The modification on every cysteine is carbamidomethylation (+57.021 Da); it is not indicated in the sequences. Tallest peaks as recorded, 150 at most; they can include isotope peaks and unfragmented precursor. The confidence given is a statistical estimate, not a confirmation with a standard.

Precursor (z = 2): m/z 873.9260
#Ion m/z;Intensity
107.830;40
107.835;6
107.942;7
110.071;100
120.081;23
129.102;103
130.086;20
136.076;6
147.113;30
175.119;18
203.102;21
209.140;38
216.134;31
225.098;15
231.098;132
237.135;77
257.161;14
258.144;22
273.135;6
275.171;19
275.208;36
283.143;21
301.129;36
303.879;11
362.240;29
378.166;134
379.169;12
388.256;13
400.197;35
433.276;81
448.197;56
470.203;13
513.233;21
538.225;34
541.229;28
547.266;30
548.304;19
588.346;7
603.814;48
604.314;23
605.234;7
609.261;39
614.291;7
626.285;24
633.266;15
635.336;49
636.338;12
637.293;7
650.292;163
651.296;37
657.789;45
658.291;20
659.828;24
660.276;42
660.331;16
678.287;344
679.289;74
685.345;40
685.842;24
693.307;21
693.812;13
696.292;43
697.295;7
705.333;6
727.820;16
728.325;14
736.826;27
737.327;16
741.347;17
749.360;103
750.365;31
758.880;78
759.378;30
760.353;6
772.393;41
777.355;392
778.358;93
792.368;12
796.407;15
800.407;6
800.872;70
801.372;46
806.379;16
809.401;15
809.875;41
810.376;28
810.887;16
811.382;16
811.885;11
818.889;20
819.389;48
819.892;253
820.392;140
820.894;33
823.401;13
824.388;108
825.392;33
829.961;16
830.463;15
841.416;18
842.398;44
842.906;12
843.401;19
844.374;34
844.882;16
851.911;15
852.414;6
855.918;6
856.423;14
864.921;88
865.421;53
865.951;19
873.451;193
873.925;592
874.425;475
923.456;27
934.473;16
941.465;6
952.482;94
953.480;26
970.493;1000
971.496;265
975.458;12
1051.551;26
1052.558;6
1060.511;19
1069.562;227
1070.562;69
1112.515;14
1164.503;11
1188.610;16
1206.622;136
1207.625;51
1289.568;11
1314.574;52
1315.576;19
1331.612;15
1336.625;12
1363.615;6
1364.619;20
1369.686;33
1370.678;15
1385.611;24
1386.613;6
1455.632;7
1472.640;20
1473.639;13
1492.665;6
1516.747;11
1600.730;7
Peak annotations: {"110.071": "Imm-H", "120.081": "Imm-F", "129.102": "y(1)-H2O", "130.086": "y(1)-NH3", "136.076": "Imm-Y", "147.113": "y(1)", "203.102": "a(2)", "209.140": "int HV-CO", "216.134": "int SK", "225.098": "int HS", "231.098": "b(2)", "237.135": "int HV", "273.135": "int YH-CO", "275.208": "y(2)", "301.129": "int YH", "362.240": "y(3)", "378.166": "b(3)", "379.169": "b(3) 13C", "400.197": "int YHV", "433.276": "y(4)", "448.197": "int FYH", "513.233": "a(4)", "538.225": "int PTHSD", "541.229": "b(4)", "547.266": "int FYHV", "548.304": "y(5)", "603.814": "y(11)++", "604.314": "y(11)++ 13C", "609.261": "int PTHSDA", "635.336": "y(6)", "636.338": "y(6) 13C", "650.292": "a(5)", "651.296": "a(5) 13C", "657.789": "b(11)++", "658.291": "b(11)++ 13C", "660.276": "b(5)-H2O", "678.287": "b(5)", "679.289": "b(5) 13C", "685.345": "y(12)++", "685.842": "y(12)++ 13C", "693.307": "b(12)++", "693.812": "b(12)++ 13C", "727.820": "b(13)-H2O++", "728.325": "b(13)-H2O++ 13C", "736.826": "b(13)++", "737.327": "b(13)++ 13C", "749.360": "a(6)", "750.365": "a(6) 13C", "758.880": "y(13)++", "759.378": "y(13)++ 13C", "772.393": "y(7)", "777.355": "b(6)", "778.358": "b(6) 13C", "800.872": "b(14)++", "801.372": "b(14)++ 13C", "823.401": "y(14)++", "856.423": "y(8)-NH3", "864.921": "parent-H2O++", "865.421": "parent-H2O++ 13C", "873.925": "parent++", "874.425": "parent++ 13C", "952.482": "y(9)-H2O", "953.480": "y(9)-H2O 13C", "970.493": "y(9)", "971.496": "y(9) 13C", "975.458": "b(8)", "1051.551": "y(10)-H2O", "1052.558": "y(10)-H2O 13C", "1069.562": "y(10)", "1070.562": "y(10) 13C", "1112.515": "b(9)", "1188.610": "y(11)-H2O", "1206.622": "y(11)", "1207.625": "y(11) 13C", "1314.574": "b(11)", "1315.576": "b(11) 13C", "1369.686": "y(12)", "1370.678": "y(12) 13C", "1385.611": "b(12)", "1386.613": "b(12) 13C", "1472.640": "b(13)", "1473.639": "b(13) 13C", "1516.747": "y(13)", "1600.730": "b(14)"}
Best candidate: TEFYHVPTHSDASKK, 99%
Chemical formula: C78H115N21O25
Monoisotopic mass: 1745.8373 Da
Matched intensity: 79%
Bond coverage: 13 of 14
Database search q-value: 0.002
Source protein: PDZ and LIM domain protein 5 (PDLIM5, Q96HC4)
Protein's organism: Homo sapiens
Neutral mass: 1745.837 Da
Termini: one end was not made by the enzyme

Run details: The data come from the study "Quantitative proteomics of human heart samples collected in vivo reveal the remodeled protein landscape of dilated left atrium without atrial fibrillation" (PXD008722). Sample source (organism): Homo sapiens. The peptides result from digestion with trypsin. Data were collected with HCD fragmentation on Q Exactive.